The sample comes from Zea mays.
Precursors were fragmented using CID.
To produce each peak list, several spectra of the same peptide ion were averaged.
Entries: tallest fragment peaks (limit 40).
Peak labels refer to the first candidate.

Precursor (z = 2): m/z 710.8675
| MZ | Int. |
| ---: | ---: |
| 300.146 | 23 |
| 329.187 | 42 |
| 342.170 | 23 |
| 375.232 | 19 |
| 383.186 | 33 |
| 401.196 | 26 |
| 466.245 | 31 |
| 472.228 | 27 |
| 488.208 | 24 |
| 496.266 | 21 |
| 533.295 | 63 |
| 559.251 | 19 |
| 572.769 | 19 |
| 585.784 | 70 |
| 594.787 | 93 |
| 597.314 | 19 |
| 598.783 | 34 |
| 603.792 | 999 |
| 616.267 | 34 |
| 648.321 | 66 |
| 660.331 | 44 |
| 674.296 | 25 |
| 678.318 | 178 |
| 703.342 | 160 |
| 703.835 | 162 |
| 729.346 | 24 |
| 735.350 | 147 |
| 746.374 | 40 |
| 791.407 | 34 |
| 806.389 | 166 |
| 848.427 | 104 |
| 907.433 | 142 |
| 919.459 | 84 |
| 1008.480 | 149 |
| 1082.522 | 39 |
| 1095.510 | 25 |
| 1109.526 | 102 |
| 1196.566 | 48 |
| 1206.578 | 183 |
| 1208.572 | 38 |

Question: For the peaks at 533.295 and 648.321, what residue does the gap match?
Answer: The difference is 115.026, which corresponds to aspartate (D), residue mass 115.027.

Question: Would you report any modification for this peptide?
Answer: No.

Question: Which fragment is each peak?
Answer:
375.232 → y3
533.295 → y5
648.321 → y6
735.350 → y7
806.389 → y8
907.433 → y9
1008.480 → y10
1109.526 → y11
1206.578 → y12
603.792 → y12^2
660.331 → y13^2
594.787 → y12-H2O^2
496.266 → b5-H2O
597.314 → b6-H2O
300.146 → internal PTT
401.196 → internal PTTT
472.228 → internal PTTTA

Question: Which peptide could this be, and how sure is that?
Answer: TLPTTTASDGTSIR [0.99]

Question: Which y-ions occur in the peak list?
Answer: y3, y5, y6, y7, y8, y9, y10, y11, y12 and y13.

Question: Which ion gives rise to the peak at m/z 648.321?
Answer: m/z 648.321 is y6: the last 6 residues (DGTSIR), charge 1+.